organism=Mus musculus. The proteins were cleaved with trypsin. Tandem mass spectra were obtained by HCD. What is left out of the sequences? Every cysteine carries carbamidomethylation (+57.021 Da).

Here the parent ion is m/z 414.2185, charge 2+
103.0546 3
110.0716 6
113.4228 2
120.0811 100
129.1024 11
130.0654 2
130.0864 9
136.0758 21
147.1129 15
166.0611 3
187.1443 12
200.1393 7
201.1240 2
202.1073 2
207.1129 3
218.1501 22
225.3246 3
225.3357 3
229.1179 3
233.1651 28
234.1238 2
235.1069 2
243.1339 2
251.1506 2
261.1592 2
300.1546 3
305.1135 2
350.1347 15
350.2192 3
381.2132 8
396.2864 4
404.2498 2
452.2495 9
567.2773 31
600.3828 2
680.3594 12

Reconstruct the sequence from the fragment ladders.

The precursor appears at m/z 414.2185 with charge 2+; its neutral mass is 826.422 Da.

y series | from C-terminus | start H2O + H+ (19.018):
y1 147.1129: +128.0951 = K
y2 218.1501: +71.0372 = A
y3 381.2132: +163.0631 = Y
y4 452.2495: +71.0363 = A
y5 567.2773: +115.0278 = D
y6 680.3594: +113.0821 = L/I
Delta mass, final y ion to intact peptide (MH+): 147.07 = F

Answer: the peptide is FLDAYAK, with calculated mass 826.423 Da. The steps do not tell L from I, so the letters chosen there are not shown by the ladders.

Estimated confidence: 99%
Marked peaks: 120.0811 [Imm-F], 567.2773 [y5+], 233.1651 [a2+], 218.1501 [y2+], 136.0758 [Imm-Y], 350.1347 [internal DAY], 147.1129 [y1+], 680.3594 [y6+], 129.1024 [y1-H2O+], 130.0864 [y1-NH3+], 452.2495 [y4+], 381.2132 [y3+], 200.1393 [y2-H2O+], 300.1546 [internal LDA], 207.1129 [internal AY-CO], 229.1179 [internal LD], 235.1069 [internal AY], 201.1240 [y2-NH3+], 261.1592 [b2+]